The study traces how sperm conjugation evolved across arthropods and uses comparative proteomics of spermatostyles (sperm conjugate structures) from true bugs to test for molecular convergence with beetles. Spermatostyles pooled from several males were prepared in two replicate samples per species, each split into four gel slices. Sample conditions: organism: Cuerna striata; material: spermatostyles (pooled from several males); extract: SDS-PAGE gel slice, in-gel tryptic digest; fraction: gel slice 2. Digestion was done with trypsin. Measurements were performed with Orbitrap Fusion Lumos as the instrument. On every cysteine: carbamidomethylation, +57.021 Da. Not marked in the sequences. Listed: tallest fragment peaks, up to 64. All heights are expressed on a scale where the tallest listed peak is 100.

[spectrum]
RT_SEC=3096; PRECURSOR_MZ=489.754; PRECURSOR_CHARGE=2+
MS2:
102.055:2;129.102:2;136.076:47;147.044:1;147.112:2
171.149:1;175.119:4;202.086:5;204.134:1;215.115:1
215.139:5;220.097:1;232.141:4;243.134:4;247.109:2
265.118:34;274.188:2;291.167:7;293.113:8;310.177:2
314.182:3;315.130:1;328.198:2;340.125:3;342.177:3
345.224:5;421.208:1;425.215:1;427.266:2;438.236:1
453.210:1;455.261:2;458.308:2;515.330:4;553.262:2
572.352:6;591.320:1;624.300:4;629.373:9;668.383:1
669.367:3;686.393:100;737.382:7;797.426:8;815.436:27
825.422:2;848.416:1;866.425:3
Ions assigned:
686.393 y8
136.076 Y immonium
265.118 a2
815.436 y9
629.373 y7
797.426 y9-H2O
293.113 b2
572.352 y6
345.224 y3
232.141 y2
515.330 y5
175.119 y1
669.367 y8-NH3
102.055 E immonium
328.198 y3-NH3
458.308 y4
215.115 y2-NH3
Potential peptides: {"YEGGGGLLGR": "99%"}
Mods: none | Explained intensity: 78% | Cleavages seen: 9 of 9